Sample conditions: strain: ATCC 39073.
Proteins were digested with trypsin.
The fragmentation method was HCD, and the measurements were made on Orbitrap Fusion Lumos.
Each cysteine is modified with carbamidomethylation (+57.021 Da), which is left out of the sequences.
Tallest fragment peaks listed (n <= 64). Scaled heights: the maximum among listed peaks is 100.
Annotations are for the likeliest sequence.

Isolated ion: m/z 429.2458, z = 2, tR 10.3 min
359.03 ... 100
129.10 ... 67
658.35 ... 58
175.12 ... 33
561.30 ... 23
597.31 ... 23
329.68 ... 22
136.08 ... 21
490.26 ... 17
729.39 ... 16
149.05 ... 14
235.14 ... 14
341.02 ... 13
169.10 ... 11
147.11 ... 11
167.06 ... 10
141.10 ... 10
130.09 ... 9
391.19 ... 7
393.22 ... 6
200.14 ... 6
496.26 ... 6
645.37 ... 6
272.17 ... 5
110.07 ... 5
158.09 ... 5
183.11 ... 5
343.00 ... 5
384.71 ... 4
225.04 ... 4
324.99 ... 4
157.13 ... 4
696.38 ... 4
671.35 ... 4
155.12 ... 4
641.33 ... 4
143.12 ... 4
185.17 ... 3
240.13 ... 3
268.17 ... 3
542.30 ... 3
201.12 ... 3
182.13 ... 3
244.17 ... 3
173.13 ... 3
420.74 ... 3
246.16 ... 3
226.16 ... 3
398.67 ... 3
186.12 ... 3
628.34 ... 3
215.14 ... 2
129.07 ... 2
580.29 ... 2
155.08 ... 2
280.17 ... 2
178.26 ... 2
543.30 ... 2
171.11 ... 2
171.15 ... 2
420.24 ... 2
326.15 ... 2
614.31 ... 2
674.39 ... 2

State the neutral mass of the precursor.
856.477 Da, which is the difference m/z − 1.00728 multiplied by 2.

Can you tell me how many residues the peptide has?
It contains 8 residues.

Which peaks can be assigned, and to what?
- y6, 658.35
- y1, 175.12
- y5, 561.30
- y6²⁺, 329.68
- y4, 490.26
- y7, 729.39
- y3, 391.19
- b2, 200.14
- y1-NH3, 158.09
- b2-NH3, 183.11
- y6-NH3, 641.33
- internal APA, 240.13
- internal PAV, 268.17
- b2-H2O, 182.13
- p-NH3²⁺, 420.74
- b3-NH3, 280.17
- p-H2O²⁺, 420.24

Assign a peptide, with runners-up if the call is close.
KAPAVSER - almost certain

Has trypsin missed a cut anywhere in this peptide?
The missed-cleavage count is 1, with no cut after K1.